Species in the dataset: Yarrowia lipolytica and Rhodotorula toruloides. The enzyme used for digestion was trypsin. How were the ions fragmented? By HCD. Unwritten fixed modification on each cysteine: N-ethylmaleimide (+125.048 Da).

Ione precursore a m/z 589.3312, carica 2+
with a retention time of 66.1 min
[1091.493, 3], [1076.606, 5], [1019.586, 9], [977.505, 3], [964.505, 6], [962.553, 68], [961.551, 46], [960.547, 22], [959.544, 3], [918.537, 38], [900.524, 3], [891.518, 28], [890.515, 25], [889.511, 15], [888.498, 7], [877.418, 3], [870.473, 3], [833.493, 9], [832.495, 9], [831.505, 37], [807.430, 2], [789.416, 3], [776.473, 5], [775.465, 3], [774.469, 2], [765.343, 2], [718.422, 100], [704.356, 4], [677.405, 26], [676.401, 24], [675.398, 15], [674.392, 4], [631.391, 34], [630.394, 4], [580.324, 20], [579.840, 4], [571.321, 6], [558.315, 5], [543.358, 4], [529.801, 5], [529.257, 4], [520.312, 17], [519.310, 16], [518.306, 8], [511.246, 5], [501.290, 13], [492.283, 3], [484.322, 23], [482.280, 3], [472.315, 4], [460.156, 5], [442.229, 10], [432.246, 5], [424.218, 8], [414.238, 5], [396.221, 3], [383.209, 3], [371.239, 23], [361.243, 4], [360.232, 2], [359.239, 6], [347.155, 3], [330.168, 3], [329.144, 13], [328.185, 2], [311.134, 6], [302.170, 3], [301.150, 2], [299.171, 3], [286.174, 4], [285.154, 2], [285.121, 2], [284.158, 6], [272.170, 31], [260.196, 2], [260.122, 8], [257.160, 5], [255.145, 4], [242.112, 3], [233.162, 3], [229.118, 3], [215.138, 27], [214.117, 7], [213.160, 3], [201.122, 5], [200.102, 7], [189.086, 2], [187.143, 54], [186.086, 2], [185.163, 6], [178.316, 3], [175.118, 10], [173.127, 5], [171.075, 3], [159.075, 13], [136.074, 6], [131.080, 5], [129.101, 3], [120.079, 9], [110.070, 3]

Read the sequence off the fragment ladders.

Converting the precursor at m/z 589.3312 (2+) to neutral mass gives 1176.648 Da.

y ions: C-terminus first, starting mass water plus a proton (19.018):
y1 175.118: +156.100 = R
y2 272.170: +97.052 = P
y3 371.239: +99.069 = V
y4 484.322: +113.083 = L/I
y5 631.391: +147.069 = F
y6 718.422: +87.031 = S
y7 831.505: +113.083 = L/I
y8 918.537: +87.032 = S
y9 1019.586: +101.049 = T
y10 1076.606: +57.020 = G
Delta (MH+ - last y): 101.05 = T

From the N-terminus, the b series, with one proton (1.007) as its origin:
b2 159.075: +158.068 = possibly A + S, or G + T
b3 260.122: +101.047 = T
b4 347.155: +87.033 = S

Match = TGTSLSFIVPR, mass (calc.) = 1176.650 Da. Telling L from I takes more than these masses.

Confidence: 0.99
Peak annotations: 120.08 [F immonium] | 131.08 [a2+] | 159.08 [b2+] | 171.08 [int TS-H2O] | 173.13 [int SL-CO] | 175.12 [y1+] | 185.16 [int IV-CO] | 189.09 [int TS] | 201.12 [int SL] | 213.16 [int IV] | 242.11 [b3-H2O+] | 255.15 [y2-NH3+] | 260.12 [b3+] | 272.17 [y2+] | 284.16 [int TSL-H2O] | 302.17 [int TSL] | 329.14 [b4-H2O+] | 347.16 [b4+] | 371.24 [y3+] | 442.23 [b5-H2O+] | 484.32 [y4+] | 501.29 [y9-H2O++] | 529.26 [b6-H2O+] | 529.80 [y10-H2O++] | 580.32 [p-H2O++] | 631.39 [y5+] | 718.42 [y6+] | 789.42 [b8-H2O+] | 831.51 [y7+] | 900.52 [y8-H2O+] | 918.54 [y8+] | 1019.59 [y9+] | 1076.61 [y10+]